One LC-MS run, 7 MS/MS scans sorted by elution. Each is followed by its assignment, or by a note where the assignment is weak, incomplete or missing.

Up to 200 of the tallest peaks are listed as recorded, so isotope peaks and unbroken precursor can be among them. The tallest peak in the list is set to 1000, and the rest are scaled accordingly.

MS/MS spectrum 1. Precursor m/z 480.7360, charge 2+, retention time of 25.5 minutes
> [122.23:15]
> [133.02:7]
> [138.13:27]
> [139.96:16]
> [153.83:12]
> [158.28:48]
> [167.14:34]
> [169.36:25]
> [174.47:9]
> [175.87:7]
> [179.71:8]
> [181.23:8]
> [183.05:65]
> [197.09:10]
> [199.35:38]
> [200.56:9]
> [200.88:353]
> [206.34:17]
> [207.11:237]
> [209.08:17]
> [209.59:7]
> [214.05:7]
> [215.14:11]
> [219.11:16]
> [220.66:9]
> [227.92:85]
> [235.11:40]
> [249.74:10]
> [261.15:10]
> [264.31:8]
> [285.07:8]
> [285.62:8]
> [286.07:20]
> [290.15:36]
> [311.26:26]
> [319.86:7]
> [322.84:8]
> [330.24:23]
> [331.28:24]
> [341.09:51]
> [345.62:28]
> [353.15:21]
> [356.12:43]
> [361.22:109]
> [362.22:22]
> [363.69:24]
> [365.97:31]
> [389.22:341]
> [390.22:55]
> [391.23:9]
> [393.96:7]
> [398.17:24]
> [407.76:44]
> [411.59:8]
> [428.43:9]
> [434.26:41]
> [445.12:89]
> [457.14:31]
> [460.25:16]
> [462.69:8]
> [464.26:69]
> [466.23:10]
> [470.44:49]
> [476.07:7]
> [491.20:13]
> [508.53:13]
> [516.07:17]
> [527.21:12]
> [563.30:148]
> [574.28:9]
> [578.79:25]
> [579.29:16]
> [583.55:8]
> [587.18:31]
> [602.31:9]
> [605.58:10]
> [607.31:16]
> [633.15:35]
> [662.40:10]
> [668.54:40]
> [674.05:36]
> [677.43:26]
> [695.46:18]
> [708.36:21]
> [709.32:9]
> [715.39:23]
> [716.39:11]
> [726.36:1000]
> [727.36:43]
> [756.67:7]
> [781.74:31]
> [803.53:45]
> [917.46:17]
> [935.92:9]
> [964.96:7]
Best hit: AYYESLSK, medium
Assigned peaks:
- 434.26: y4
- 563.30: y5
- 726.36: y6
- 363.69: y6 2+
- 235.11: b2
- 398.17: b3
- 527.21: b4
- 708.36: y6-H2O
- 709.32: b6-H2O
- 207.11: a2
- 727.36: y6 iso1

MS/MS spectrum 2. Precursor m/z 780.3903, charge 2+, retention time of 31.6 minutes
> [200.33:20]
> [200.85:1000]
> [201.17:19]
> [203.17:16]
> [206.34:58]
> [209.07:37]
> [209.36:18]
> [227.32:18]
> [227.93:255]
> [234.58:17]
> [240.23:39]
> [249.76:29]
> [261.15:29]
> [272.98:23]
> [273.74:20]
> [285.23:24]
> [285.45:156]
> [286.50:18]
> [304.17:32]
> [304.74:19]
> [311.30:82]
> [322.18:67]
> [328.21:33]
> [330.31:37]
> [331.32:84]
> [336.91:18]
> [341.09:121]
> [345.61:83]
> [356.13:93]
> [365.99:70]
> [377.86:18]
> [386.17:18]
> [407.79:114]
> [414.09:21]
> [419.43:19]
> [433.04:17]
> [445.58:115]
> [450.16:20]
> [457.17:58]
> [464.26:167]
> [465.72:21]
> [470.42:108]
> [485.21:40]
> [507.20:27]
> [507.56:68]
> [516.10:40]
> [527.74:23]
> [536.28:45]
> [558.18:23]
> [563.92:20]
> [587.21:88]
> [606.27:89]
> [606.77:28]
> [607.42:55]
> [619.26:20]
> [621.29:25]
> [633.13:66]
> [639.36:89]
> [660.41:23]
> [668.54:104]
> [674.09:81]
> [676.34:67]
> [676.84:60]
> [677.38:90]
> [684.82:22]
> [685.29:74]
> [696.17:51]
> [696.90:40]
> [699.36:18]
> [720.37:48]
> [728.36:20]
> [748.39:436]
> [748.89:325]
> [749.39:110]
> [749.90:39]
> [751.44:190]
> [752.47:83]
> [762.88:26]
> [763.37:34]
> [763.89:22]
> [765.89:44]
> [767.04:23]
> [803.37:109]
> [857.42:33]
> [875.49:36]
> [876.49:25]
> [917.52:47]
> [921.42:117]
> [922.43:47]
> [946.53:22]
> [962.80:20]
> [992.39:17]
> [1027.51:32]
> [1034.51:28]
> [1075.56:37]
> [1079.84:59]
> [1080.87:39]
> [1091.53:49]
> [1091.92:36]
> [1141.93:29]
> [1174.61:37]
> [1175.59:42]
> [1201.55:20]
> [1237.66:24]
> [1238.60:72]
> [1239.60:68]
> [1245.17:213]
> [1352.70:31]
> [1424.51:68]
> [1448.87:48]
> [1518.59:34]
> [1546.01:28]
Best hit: AHIFGLHVAEYM[+15.9949]R, fairly high
Assigned peaks:
- 485.21: y3
- 685.29: y5
- 921.42: y7
- 1034.51: y8
- 1091.53: y9
- 1238.60: y10
- 676.34: y11 2+
- 322.18: b3
- 639.36: b6
- 875.49: b8
- 946.53: b9
- 1075.56: b10
- 621.29: y5-CH4SO
- 720.37: y6-CH4SO
- 857.42: y7-CH4SO
- 304.17: b3-H2O
- 748.39: prec-CH4SO 2+
- 676.84: y11 2+ iso1
- 748.89: prec-CH4SO 2+ iso1
- 749.39: prec-CH4SO 2+ iso2
- 749.90: prec-CH4SO 2+ iso3
- 876.49: b8 iso1
- 922.43: y7 iso1
- 1239.60: y10 iso1

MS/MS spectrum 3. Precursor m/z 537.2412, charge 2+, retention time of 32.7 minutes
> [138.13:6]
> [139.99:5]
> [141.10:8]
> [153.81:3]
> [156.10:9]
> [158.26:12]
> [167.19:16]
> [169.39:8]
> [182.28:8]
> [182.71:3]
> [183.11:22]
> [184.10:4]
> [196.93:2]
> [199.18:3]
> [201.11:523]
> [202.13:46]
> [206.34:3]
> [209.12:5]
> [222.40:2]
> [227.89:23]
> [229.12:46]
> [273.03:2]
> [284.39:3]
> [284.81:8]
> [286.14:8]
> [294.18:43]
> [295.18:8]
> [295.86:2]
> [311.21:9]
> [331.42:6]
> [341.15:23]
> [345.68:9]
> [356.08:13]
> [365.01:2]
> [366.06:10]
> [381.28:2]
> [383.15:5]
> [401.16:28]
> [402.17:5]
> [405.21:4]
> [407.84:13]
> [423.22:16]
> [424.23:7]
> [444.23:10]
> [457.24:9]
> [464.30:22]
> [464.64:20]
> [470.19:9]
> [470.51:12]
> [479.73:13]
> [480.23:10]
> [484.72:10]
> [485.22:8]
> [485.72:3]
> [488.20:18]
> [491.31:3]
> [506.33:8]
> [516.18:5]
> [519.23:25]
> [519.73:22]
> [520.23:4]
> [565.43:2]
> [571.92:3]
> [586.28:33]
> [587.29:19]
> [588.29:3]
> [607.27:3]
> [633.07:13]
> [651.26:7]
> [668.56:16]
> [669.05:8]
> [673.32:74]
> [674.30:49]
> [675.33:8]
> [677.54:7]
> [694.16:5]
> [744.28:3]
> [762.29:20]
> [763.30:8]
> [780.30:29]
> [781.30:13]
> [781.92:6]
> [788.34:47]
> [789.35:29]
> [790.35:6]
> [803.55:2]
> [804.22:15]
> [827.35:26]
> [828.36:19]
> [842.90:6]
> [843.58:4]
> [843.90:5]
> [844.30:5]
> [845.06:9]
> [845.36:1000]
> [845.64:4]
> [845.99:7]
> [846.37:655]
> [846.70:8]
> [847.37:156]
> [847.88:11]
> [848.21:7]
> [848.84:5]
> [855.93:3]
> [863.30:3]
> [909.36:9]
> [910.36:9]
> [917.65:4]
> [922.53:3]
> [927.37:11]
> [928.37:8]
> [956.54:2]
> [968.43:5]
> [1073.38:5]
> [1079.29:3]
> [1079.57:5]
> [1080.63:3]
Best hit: DIGDSYEFK, high
Assigned peaks:
- 294.18: y2
- 423.22: y3
- 586.28: y4
- 673.32: y5
- 788.34: y6
- 845.36: y7
- 479.73: y8 2+
- 229.12: b2
- 286.14: b3
- 401.16: b4
- 488.20: b5
- 651.26: b6
- 780.30: b7
- 927.37: b8
- 405.21: y3-H2O
- 827.35: y7-H2O
- 383.15: b4-H2O
- 470.19: b5-H2O
- 762.29: b7-H2O
- 909.36: b8-H2O
- 295.18: y2 iso1
- 402.17: b4 iso1
- 424.23: y3 iso1
- 480.23: y8 2+ iso1
- 587.29: y4 iso1
- 588.29: y4 iso2
- 763.30: b7-H2O iso1
- 781.30: b7 iso1
- 789.35: y6 iso1
- 790.35: y6 iso2
- 828.36: y7-H2O iso1
- 846.37: y7 iso1
- 847.37: y7 iso2
- 910.36: b8-H2O iso1
- 928.37: b8 iso1

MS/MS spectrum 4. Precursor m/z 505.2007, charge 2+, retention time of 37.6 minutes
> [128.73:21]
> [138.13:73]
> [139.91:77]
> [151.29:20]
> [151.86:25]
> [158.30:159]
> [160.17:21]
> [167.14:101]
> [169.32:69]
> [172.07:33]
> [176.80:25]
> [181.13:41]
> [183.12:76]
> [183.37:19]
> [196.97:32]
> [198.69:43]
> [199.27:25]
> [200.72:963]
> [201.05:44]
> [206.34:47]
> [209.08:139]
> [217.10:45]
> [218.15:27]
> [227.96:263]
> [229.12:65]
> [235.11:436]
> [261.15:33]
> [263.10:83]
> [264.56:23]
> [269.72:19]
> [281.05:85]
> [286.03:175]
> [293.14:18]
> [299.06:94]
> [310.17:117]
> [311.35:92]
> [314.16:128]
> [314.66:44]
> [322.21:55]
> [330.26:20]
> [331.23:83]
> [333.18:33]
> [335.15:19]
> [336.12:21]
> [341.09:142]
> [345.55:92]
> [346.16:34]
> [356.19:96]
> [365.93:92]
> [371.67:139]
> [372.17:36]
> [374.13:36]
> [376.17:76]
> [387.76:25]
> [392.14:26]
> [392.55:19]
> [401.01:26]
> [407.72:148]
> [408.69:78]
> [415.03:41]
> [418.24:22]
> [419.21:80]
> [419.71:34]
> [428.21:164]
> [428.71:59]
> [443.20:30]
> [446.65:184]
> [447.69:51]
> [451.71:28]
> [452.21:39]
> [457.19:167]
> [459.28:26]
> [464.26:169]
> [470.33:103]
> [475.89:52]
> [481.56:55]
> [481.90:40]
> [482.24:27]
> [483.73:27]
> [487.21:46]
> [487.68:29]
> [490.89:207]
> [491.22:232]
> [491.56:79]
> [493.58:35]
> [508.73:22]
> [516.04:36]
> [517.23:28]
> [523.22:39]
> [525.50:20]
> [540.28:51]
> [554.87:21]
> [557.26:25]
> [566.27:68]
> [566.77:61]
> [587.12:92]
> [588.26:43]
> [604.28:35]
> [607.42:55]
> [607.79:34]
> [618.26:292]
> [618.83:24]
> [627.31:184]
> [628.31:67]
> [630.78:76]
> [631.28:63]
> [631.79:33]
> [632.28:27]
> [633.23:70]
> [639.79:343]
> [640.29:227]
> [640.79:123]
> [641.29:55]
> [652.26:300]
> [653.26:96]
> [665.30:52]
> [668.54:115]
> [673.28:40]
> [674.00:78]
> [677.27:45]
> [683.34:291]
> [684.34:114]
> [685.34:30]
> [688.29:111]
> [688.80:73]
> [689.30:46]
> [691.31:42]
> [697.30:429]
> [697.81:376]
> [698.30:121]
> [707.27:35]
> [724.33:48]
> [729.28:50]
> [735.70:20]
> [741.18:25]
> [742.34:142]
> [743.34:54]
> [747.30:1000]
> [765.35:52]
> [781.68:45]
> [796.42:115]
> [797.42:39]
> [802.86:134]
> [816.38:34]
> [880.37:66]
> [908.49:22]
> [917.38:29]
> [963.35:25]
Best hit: DFEC[+58.0055]FYK, fairly high
Assigned peaks:
- 310.17: y2
- 618.26: y4
- 747.30: y5
- 447.69: y6 2+
- 263.10: b2
- 392.14: b3
- 729.28: y5-H2O
- 374.13: b3-H2O
- 235.11: a2

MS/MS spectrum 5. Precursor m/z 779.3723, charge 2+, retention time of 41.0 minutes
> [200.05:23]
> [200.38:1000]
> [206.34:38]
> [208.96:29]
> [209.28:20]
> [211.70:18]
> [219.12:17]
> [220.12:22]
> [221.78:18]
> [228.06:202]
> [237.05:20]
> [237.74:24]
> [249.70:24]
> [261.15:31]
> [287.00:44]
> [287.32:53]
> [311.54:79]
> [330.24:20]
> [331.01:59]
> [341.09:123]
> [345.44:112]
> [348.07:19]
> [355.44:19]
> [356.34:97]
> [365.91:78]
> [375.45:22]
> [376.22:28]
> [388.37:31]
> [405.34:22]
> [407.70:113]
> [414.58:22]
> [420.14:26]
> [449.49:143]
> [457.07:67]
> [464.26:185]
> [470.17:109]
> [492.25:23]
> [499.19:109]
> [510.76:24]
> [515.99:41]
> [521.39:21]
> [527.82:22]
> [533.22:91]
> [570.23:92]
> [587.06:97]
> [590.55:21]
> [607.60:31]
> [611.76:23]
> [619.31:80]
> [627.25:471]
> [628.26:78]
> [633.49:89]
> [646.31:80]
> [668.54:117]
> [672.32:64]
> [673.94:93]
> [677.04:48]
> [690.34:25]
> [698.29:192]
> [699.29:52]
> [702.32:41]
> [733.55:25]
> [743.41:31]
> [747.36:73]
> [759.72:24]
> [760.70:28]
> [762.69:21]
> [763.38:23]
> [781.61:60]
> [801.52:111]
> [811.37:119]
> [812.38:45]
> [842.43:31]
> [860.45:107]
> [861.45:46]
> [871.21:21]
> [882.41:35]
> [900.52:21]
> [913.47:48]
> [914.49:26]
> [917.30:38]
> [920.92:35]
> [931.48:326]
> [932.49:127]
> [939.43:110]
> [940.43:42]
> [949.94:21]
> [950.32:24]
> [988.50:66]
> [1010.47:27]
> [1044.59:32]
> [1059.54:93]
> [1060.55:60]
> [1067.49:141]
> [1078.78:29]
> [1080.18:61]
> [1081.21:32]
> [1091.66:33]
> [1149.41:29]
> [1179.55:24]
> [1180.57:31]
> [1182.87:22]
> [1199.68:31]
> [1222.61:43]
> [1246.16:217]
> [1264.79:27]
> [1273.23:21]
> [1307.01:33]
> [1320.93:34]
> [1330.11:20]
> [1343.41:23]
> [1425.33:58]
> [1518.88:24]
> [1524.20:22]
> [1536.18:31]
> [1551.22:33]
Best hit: DVYLGAGALAGAYC[+58.0055]R, fairly high
Assigned peaks:
- 499.19: y3
- 570.23: y4
- 627.25: y5
- 698.29: y6
- 811.37: y7
- 882.41: y8
- 939.43: y9
- 1010.47: y10
- 1067.49: y11
- 1180.57: y12
- 672.32: y13 2+
- 619.31: b6
- 747.36: b8
- 860.45: b9
- 931.48: b10
- 988.50: b11
- 1059.54: b12
- 1222.61: b13
- 842.43: b9-H2O
- 913.47: b10-H2O
- 376.22: internal VYL
- 628.26: y5 iso1
- 699.29: y6 iso1
- 812.38: y7 iso1
- 861.45: b9 iso1
- 932.49: b10 iso1
- 940.43: y9 iso1
- 1060.55: b12 iso1

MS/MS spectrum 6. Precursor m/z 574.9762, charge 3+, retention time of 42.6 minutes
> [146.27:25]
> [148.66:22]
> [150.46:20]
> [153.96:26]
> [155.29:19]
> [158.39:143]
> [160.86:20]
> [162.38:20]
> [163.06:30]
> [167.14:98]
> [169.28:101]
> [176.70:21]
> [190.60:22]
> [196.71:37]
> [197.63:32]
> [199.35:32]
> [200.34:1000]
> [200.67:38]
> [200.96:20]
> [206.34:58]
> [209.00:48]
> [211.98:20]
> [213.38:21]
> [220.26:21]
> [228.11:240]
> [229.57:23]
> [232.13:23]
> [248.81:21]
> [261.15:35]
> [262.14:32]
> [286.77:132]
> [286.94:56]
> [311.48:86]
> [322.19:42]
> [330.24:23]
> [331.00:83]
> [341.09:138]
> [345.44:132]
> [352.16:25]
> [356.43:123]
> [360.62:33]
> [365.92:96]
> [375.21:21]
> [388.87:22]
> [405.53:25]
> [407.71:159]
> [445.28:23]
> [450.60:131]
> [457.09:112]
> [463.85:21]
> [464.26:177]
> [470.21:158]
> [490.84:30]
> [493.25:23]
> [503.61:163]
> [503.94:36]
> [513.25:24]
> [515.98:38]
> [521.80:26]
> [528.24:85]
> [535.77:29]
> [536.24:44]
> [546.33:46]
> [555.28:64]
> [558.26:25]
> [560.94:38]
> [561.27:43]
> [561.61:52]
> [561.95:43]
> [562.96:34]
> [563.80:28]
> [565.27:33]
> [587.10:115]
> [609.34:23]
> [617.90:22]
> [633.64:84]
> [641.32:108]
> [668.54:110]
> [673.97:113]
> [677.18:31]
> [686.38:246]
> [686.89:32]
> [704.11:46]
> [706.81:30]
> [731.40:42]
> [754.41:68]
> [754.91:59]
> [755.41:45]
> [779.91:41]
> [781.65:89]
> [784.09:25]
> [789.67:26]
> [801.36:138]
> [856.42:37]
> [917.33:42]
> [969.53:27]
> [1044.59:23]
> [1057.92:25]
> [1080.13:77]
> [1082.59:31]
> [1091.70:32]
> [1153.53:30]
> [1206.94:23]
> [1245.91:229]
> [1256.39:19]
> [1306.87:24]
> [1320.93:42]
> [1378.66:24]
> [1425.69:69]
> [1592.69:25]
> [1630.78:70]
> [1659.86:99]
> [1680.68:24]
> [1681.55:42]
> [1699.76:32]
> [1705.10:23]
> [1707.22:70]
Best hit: VDHPFLFLILHEDK, fairly high
Assigned peaks:
- 262.14: y2
- 528.24: y4
- 641.32: y5
- 754.41: y6
- 686.38: y11 2+
- 503.61: y12 3+
- 352.16: b3
- 856.42: b7
- 969.53: b8
- 1082.59: b9
- 731.40: b12 2+
- 779.91: b13-H2O 2+
- 503.94: y12 3+ iso1
- 686.89: y11 2+ iso1
- 755.41: y6 iso1

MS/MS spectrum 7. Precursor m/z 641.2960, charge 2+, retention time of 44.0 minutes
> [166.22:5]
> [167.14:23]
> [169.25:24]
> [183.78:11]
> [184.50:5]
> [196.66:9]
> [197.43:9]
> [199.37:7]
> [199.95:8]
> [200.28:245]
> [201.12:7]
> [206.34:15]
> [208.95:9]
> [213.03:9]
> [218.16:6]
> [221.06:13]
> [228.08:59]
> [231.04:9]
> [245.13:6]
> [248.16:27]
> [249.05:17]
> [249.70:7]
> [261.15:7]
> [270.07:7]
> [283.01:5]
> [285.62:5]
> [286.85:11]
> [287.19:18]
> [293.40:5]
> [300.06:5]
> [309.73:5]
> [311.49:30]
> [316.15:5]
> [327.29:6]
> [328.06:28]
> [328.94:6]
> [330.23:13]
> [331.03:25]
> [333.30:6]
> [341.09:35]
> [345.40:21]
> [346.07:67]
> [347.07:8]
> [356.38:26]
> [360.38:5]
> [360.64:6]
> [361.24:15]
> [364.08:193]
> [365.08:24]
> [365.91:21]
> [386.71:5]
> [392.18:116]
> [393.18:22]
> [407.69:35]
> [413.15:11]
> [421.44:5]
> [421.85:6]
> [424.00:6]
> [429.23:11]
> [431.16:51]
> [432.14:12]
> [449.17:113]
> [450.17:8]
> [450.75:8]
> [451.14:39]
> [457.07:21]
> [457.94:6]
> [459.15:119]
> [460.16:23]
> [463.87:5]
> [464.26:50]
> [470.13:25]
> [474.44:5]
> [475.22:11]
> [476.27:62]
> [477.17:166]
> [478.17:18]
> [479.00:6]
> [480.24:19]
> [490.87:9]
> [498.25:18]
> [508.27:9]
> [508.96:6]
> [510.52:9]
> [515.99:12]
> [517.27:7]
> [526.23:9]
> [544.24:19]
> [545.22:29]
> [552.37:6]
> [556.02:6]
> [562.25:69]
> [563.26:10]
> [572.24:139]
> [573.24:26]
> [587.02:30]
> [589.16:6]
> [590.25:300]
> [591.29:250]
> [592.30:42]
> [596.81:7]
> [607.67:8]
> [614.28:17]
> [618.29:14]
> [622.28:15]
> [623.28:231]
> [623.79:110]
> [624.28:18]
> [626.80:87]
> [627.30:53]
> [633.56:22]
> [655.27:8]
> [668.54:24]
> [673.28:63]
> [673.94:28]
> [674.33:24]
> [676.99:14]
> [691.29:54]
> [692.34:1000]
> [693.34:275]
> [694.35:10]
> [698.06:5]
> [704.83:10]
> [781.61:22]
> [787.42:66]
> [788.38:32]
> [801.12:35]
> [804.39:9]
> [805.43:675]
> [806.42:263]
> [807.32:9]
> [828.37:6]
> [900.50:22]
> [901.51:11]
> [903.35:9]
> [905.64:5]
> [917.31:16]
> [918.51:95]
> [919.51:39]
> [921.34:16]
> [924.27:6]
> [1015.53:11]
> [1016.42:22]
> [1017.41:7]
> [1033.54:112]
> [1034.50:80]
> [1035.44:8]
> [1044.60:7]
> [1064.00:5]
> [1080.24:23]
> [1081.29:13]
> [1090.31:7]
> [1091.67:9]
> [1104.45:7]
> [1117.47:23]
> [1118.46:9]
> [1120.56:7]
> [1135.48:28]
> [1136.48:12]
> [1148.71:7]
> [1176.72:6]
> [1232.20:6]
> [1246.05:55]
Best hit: C[+58.0055]SDLLTDDITK, fairly high
Assigned peaks:
- 248.16: y2
- 361.24: y3
- 476.27: y4
- 692.34: y6
- 805.43: y7
- 918.51: y8
- 1033.54: y9
- 517.27: y9 2+
- 1120.56: y10
- 249.05: b2
- 364.08: b3
- 590.25: b5
- 691.29: b6
- 921.34: b8
- 1135.48: b10
- 674.33: y6-H2O
- 787.42: y7-H2O
- 900.50: y8-H2O
- 450.75: y8-H2O 2+
- 1015.53: y9-H2O
- 508.27: y9-H2O 2+
- 231.04: b2-H2O
- 346.07: b3-H2O
- 459.15: b4-H2O
- 572.24: b5-H2O
- 673.28: b6-H2O
- 1016.42: b9-H2O
- 1117.47: b10-H2O
- 221.06: a2
- 562.25: a5
- 429.23: internal SDLL
- 347.07: b3-H2O iso1
- 365.08: b3 iso1
- 460.16: b4-H2O iso1
- 563.26: a5 iso1
- 573.24: b5-H2O iso1
- 693.34: y6 iso1
- 694.35: y6 iso2
- 901.51: y8-H2O iso1
- 919.51: y8 iso1
- 1118.46: b10-H2O iso1
- 1136.48: b10 iso1

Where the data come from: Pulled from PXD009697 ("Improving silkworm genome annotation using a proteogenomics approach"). The sample was prepared from Bombyx mori. Protein cleavage by trypsin. Data were collected on LTQ Orbitrap.